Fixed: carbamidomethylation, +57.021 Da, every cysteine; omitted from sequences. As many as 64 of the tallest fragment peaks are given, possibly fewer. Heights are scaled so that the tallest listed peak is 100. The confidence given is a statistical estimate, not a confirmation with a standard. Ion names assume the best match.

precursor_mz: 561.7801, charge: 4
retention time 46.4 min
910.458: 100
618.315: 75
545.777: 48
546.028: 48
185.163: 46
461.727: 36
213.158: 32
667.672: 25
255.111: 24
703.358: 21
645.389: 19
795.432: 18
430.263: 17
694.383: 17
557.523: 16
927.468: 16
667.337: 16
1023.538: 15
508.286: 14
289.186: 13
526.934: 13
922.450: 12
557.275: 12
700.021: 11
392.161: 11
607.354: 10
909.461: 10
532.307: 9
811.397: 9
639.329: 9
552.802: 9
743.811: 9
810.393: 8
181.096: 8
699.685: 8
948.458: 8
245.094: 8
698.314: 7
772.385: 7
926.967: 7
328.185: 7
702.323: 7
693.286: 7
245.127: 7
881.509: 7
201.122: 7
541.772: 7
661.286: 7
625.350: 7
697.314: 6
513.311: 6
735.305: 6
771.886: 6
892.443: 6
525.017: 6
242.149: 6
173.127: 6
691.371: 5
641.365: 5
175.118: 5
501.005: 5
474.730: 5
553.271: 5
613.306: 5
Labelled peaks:
mz,ion
289.19,y3+ +AAK
532.31,y5+ +KD
645.39,y6+ +L
430.26,y8++ +TL
639.33,y12++
703.36,y14++ +GA
771.89,y15++ +H
926.97,y18++ +PVN
618.32,y18+++
667.34,y19+++ +F
699.69,y20+++ +P
525.02,y20++++
245.09,b2+ +M[+15.9949]P
392.16,b3+ +F
702.32,b6+ +PVN
693.29,b13++
743.81,b14++ +T
201.12,y2-NH3+
181.10,b2-CH4SO+
735.31,b14-NH3++
545.78,parent-CH4SO++++
557.28,parent-H2O++++
557.52,parent-NH3++++
546.03,parent-CH4SO++++ isotope
667.67,y19+++ isotope
700.02,y20+++ isotope
772.39,y15++ isotope
Suggested sequence: M[+15.9949]PFPVNHGASSEDTLLKDAAK
Match confidence: 99%
Modifications: oxidation on M1 | Elemental formula: C97H154N26O33S | Calculated mass: 2243.0892 Da | Bond coverage: 11 of 20 | Stretches of unproven order: P4-N6, G8-A9, S10-D13, K17-D18, A19-K21
Likely also present: VLDTSVAYVR [z=2] - y1+ 175.12, b2+ 213.16, b3+ 328.19, y4+ 508.29, y5+ 607.35, y6+ 694.38, y7+ 795.43, y8+ 910.46, y9+ 1023.54

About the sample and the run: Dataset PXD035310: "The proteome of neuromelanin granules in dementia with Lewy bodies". Source species: Homo sapiens. The digestion used trypsin. Tandem mass spectra were obtained on Orbitrap Fusion Lumos by means of HCD fragmentation.